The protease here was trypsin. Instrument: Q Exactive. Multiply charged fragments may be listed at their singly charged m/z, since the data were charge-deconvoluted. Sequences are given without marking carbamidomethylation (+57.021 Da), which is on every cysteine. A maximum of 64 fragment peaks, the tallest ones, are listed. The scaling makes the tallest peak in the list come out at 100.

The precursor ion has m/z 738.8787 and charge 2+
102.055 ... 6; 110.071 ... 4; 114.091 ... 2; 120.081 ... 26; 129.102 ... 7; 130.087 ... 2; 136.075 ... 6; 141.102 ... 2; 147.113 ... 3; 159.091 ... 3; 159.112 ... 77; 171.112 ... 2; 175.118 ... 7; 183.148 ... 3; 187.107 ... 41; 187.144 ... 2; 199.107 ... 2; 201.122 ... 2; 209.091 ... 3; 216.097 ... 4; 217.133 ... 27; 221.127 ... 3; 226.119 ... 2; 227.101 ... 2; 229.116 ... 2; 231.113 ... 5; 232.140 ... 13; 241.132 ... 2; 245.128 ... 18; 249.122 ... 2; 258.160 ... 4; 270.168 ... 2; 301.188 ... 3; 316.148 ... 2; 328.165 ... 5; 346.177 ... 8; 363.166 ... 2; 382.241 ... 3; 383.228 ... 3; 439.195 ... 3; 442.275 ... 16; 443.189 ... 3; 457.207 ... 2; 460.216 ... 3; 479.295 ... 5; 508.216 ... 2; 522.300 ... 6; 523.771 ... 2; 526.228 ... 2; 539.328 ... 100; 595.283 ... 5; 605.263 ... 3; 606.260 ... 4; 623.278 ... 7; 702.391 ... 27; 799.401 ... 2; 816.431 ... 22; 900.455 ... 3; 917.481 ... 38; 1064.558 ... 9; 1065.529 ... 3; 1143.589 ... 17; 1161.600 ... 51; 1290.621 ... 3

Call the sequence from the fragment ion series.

Since the precursor at m/z 738.8787 has charge 2+, its neutral mass is 1475.743 Da.

With water plus a proton (19.018) as the starting point, the y ladder from the C-terminus reads:
y1 175.118: +156.100 = R
y2 232.140: +57.022 = G
y4 442.275: +210.135 = perhaps L/I + P (order unknown)
y5 539.328: +97.053 = P
y6 702.391: +163.063 = Y
y7 816.431: +114.040 = N
y8 917.481: +101.050 = T
y9 1064.558: +147.077 = F
y10 1161.600: +97.042 = P
Gap between the last y ion and the whole peptide (MH+): 315.15 = a gap, left open

b ions, from the N-terminus, starting at a proton (1.007):
b2 187.107: +186.100 = perhaps S + V (order unknown)
b3 316.148: +129.041 = E

Reading, N- to C-terminus: (186.100 Da)EPFTNYP(210.135 Da)GR (unresolved stretches are given as masses).

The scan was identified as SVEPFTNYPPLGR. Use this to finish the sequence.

186.100 = SV (calculated 186.100)
210.135 = PL (calculated 210.137)
Its calculated mass is 1475.741 Da, and the precursor gives 1475.743.

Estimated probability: 0.99
Assignments:
* 102.055 = imm E
* 120.081 = imm F
* 136.075 = imm Y
* 159.112 = a2
* 171.112 = int. LG
* 175.118 = y1
* 187.107 = b2
* 199.107 = int. EP-28
* 201.122 = int. VE-28
* 209.091 = int. EP-18
* 216.097 = int. TN
* 217.133 = int. PF-28
* 221.127 = int. FT-28
* 227.101 = int. EP
* 229.116 = int. VE
* 231.113 = int. FT-18
* 232.140 = y2
* 245.128 = int. PF
* 249.122 = int. FT
* 316.148 = b3
* 328.165 = int. PFT-18
* 346.177 = int. PFT
* 363.166 = int. FTN
* 442.275 = y4
* 460.216 = int. PFTN
* 522.300 = y5-17
* 523.771 = y9-18(2+)
* 526.228 = int. FTNY
* 539.328 = y5
* 623.278 = int. PFTNY
* 702.391 = y6
* 799.401 = y7-17
* 816.431 = y7
* 900.455 = y8-17
* 917.481 = y8
* 1064.558 = y9
* 1143.589 = y10-18
* 1161.600 = y10